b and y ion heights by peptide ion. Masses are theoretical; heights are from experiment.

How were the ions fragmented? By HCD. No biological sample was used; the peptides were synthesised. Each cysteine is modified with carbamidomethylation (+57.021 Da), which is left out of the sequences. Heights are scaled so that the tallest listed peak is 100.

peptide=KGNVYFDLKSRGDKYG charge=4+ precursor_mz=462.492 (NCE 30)
186.1237 6 b2
239.1026 16 y2
300.1666 11 b3
341.8576 70 y9+++
367.1976 9 y3
380.1999 5 y10+++
391.6932 23 y7++
399.2350 63 b4
429.2227 21 y11+++
455.7407 52 y8++
483.5771 7 y12+++
512.2827 57 y9++
516.5999 4 y13+++
562.2984 42 b5
569.7962 89 y10++
573.6214 7 y15+++
643.3304 100 y11++
724.8621 34 y12++
774.3963 9 y13++
782.3792 10 y7
824.3937 24 b7

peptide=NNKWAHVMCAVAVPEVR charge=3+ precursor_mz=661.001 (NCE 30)
175.1190 16 y1
229.0931 11 b2
250.6450 11 y4++
274.1874 32 y2
357.1881 2 b3
376.1854 27 b6++
425.7196 19 b7++
491.2398 7 b8++
500.2827 84 y4
543.2674 6 b4
566.2861 2 y10++
571.2551 17 b9++
599.3511 33 y5
606.7737 27 b10++
614.3045 5 b5
656.3079 13 b11++
670.3882 100 y6
684.3497 11 y12++
691.8265 16 b12++
719.8683 2 y13++
741.3607 6 b13++
751.3634 16 b6
769.4567 42 y7
812.9080 11 y14++
840.4938 31 y8
850.4318 12 b7
876.9554 18 y15++
981.4724 5 b8
1000.5244 37 y9
1131.5649 27 y10
1212.5400 5 b10
1230.6333 6 y11
1382.6456 2 b12

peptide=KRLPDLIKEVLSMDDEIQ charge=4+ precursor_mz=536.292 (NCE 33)
147.0764 100 y1
260.1605 7 y2
285.2033 1 b2
305.6872 4 b5++
362.2292 2 b6++
398.2874 1 b3
418.7713 3 b7++
435.9466 1 b11+++
464.9573 1 b12+++
482.8188 3 b8++
508.6375 2 b13+++
546.9797 10 b14+++
585.3221 20 b15+++
596.8743 13 b10++
610.3671 5 b5
628.3363 4 b16+++
653.4163 25 b11++
653.8134 1 y11++
696.9323 21 b12++
723.4512 3 b6
762.4525 12 b13++
819.9660 20 b14++
836.5353 7 b7
877.4795 48 b15++
942.0008 45 b16++
964.6302 2 b8
1093.6729 2 b9
1192.7412 1 b10

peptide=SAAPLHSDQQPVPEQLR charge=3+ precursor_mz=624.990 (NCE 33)
159.0764 23 b2
175.1190 5 y1
230.1135 9 b3
288.2030 1 y2
321.6821 13 y5++
327.1663 1 b4
416.2616 5 y3
419.7427 2 y7++
440.2504 1 b5
454.2170 3 b9++
518.2463 6 b10++
545.3042 3 y4
566.7727 3 b11++
577.3093 3 b6
616.3069 2 b12++
642.3569 100 y5
664.3413 1 b7
717.3602 2 y12++
741.4254 4 y6
773.9023 1 y13++
779.3682 3 b8
822.4286 3 y14++
838.4781 38 y7
849.9259 1 b16++
857.9472 2 y15++
893.4658 1 y16++
907.4268 9 b9
966.5367 1 y8
1035.4854 17 b10
1094.5953 1 y9
1132.5382 1 b11
1209.6222 1 y10
1231.6066 1 b12
1296.6543 1 y11